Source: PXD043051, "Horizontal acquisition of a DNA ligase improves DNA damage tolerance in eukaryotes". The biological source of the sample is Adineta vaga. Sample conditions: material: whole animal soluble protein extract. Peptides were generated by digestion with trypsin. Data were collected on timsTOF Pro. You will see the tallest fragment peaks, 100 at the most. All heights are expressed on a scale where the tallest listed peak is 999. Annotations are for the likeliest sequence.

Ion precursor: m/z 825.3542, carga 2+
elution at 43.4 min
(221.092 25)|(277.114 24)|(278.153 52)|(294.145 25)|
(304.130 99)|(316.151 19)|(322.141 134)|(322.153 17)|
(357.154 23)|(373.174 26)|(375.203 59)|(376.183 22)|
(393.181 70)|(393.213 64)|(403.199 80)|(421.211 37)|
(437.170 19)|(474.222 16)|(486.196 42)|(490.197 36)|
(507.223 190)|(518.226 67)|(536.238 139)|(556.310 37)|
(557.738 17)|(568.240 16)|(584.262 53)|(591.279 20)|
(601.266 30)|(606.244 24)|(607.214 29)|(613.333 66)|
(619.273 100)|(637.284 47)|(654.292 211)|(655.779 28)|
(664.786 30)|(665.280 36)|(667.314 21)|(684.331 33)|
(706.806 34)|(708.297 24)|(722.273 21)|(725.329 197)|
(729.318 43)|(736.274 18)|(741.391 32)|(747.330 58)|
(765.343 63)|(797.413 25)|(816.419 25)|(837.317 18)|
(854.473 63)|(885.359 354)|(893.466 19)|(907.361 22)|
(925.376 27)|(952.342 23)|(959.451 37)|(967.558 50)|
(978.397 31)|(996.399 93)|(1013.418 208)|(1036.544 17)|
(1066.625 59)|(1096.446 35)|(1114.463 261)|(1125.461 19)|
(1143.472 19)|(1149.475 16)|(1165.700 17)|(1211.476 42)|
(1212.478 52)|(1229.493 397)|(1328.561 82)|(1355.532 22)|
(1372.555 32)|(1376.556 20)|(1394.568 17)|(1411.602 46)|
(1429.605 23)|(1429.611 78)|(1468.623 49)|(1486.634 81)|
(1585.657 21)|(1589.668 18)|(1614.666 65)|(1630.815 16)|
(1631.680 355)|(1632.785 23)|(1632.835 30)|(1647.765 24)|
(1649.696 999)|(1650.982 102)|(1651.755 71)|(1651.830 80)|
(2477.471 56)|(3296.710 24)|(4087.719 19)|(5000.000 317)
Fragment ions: 278.153 -> y2, 393.181 -> y3, 507.223 -> y4, 654.292 -> y5, 725.329 -> y6, 885.359 -> y7, 1013.418 -> y8, 1114.463 -> y9, 557.738 -> y9++, 1229.493 -> y10, 1328.561 -> y11, 664.786 -> y11++, 1429.611 -> y12, 1486.634 -> y13, 221.092 -> b2, 322.141 -> b3, 421.211 -> b4, 536.238 -> b5, 637.284 -> b6, 765.343 -> b7, 925.376 -> b8, 1143.472 -> b10, 1372.555 -> b12, 490.197 -> y4-NH3, 708.297 -> y6-NH3, 1211.476 -> y10-H2O, 1212.478 -> y10-NH3, 606.244 -> y10-H2O++, 655.779 -> y11-H2O++, 1411.602 -> y12-H2O, 1468.623 -> y13-H2O, 304.130 -> b3-H2O, 403.199 -> b4-H2O, 518.226 -> b5-H2O, 619.273 -> b6-H2O, 747.330 -> b7-H2O, 907.361 -> b8-H2O, 978.397 -> b9-H2O, 1125.461 -> b10-H2O, 1355.532 -> b12-NH3, 294.145 -> a3, 393.213 -> a4, 1649.696 -> p, 316.151 -> int(TVD), 373.174 -> int(GTVD)
Sequences that fit:
1. YGTVDTQC[+57.0215]AFNDMK, 99%
Mods: carbamidomethylation on C8
Chemical formula: C69H104N18O25S2
Monoisotopic mass: 1648.6861 Da
Precursor mass error: +4.7 ppm
Intensity explained: 65%
Backbone bonds with an ion: 12 of 13
Order not shown by the fragments: M13-K14